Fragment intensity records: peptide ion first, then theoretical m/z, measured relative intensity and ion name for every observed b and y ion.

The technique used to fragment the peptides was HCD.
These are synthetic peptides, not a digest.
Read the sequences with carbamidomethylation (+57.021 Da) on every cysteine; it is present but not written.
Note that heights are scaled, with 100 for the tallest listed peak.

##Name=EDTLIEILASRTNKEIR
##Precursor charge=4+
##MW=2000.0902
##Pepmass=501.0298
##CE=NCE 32
(175.12, 11)(y(1)) (245.08, 4)(b(2)) (273.17, 1)(y(4) 2+) (288.20, 14)(y(2)) (346.12, 4)(b(3)) (396.57, 11)(y(10) 3+) (417.25, 3)(y(3)) (434.26, 6)(y(11) 3+) (458.77, 2)(y(7) 2+) (459.21, 5)(b(4))
(477.28, 8)(y(12) 3+) (502.29, 23)(y(8) 2+) (514.97, 20)(y(13) 3+) (537.80, 89)(y(9) 2+) (545.34, 6)(y(4)) (552.66, 5)(y(14) 3+) (572.29, 5)(b(5)) (586.35, 7)(y(15) 3+) (594.35, 100)(y(10) 2+) (650.89, 55)(y(11) 2+)
(659.38, 2)(y(5)) (701.34, 4)(b(6)) (715.41, 41)(y(12) 2+) (771.95, 12)(y(13) 2+) (814.42, 2)(b(7))
END

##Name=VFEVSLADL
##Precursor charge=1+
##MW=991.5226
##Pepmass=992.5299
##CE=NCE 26
(132.10, 1)(y(1)) (247.14, 21)(b(2)) (318.17, 9)(y(3)) (376.19, 100)(b(3)) (431.25, 6)(y(4)) (475.26, 39)(b(4)) (518.28, 25)(y(5)) (562.29, 28)(b(5)) (617.35, 14)(y(6)) (675.37, 37)(b(6))
(746.39, 36)(y(7)) (746.41, 36)(b(7)) (861.44, 24)(b(8)) (893.46, 1)(y(8))
END

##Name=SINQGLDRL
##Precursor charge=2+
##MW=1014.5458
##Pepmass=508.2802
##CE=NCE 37
(132.10, 2)(y(1)) (201.12, 26)(b(2)) (258.66, 1)(y(4) 2+) (288.20, 31)(y(2)) (315.17, 6)(b(3)) (403.23, 26)(y(3)) (443.22, 3)(b(4)) (516.31, 14)(y(4)) (573.34, 85)(y(5)) (701.39, 29)(y(6))
(815.44, 100)(y(7)) (928.52, 1)(y(8))
END